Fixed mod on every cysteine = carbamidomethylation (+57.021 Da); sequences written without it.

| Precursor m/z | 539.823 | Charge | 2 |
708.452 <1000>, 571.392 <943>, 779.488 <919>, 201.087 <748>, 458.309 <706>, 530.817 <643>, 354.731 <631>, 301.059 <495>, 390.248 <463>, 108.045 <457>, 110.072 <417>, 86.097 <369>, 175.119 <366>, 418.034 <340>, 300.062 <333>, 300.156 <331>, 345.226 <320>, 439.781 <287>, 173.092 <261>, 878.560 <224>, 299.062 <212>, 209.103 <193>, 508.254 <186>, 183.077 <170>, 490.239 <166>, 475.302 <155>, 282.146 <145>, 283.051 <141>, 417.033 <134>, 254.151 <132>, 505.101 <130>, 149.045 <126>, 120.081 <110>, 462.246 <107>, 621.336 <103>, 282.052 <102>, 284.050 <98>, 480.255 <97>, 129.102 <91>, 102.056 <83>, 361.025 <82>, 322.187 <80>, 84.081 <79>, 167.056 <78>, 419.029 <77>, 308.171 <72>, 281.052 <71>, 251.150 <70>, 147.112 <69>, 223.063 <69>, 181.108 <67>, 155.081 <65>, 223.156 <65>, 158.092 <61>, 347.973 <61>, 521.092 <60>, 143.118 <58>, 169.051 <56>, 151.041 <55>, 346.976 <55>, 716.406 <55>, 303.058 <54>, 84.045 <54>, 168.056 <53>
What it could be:
1) EAVAHILGIR (99%)
Bond coverage: 8 of 9 | Protein: Fatty acid synthase (FASN, P49327) | Residues: 2129-2138 | Species: Homo sapiens | Termini: one end was not made by the enzyme | Order not fixed by the main ion series: G8-I9
Matched peaks:
708.452 <1000> y(6), 571.392 <943> y(5), 779.488 <919> y(7), 201.087 <748> b(2), 458.309 <706> y(4), 530.817 <643> prec-H2O++, 354.731 <631> y(6)++, 301.059 <495> ?, 390.248 <463> y(7)++, 108.045 <457> ?, 110.072 <417> imm(H), 86.097 <369> imm(L/I), 175.119 <366> y(1), 418.034 <340> ?, 300.062 <333> ?, 300.156 <331> b(3), 345.226 <320> y(3), 439.781 <287> y(8)++, 173.092 <261> a(2), 878.560 <224> y(8), 299.062 <212> ?, 209.103 <193> AH internal, 508.254 <186> b(5), 183.077 <170> b(2)-H2O, 490.239 <166> b(5)-H2O, 475.302 <155> y(9)++, 282.146 <145> b(3)-H2O, 283.051 <141> ?, 417.033 <134> ?, 254.151 <132> ?, 505.101 <130> ?, 149.045 <126> ?, 120.081 <110> ?, 462.246 <107> ?, 621.336 <103> b(6), 282.052 <102> ?, 284.050 <98> ?, 480.255 <97> a(5), 129.102 <91> ?, 102.056 <83> a(1), 361.025 <82> ?, 322.187 <80> AHI internal, 84.081 <79> ?, 167.056 <78> ?, 419.029 <77> ?, 308.171 <72> VAH internal, 281.052 <71> ?, 251.150 <70> HI internal, 147.112 <69> ?, 223.063 <69> ?, 181.108 <67> AH-CO internal, 155.081 <65> ?, 223.156 <65> HI-CO internal, 158.092 <61> y(1)-NH3, 347.973 <61> ?, 521.092 <60> ?, 143.118 <58> ?, 169.051 <56> ?, 151.041 <55> ?, 346.976 <55> ?, 716.406 <55> b(7)-H2O, 303.058 <54> ?, 84.045 <54> imm(E-H2O), 168.056 <53> ?

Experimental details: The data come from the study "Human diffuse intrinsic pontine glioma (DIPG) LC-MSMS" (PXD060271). Organism(s): Homo sapiens. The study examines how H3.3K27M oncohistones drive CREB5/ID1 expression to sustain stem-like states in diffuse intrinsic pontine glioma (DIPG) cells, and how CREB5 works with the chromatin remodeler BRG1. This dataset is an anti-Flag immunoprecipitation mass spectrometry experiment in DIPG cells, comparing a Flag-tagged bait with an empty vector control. Peptides were generated by digestion with trypsin. The spectra come from Q Exactive HF, and fragmentation was by HCD.